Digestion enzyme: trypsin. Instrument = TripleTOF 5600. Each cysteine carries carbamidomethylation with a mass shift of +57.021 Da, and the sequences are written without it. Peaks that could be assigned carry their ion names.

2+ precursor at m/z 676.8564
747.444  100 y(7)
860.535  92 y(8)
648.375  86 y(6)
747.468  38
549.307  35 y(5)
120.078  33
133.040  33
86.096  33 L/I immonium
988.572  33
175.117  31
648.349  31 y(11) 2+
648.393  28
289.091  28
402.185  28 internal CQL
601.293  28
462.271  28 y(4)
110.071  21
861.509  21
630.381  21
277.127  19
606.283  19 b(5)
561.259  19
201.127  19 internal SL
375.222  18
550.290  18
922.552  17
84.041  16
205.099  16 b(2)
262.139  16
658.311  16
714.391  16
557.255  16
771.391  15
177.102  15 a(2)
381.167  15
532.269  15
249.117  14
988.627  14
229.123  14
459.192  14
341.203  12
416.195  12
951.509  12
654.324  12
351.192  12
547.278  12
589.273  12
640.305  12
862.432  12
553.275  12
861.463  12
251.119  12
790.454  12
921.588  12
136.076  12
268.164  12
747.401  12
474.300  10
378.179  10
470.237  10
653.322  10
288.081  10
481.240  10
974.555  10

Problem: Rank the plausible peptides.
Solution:
#1 GFCQLVVSSSLR | high, 99%

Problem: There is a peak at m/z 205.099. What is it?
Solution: The ion observed at m/z 205.099 is b(2). It represents the first 2 residues (GF), charge 1+.

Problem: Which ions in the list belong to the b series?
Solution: b2 and b5.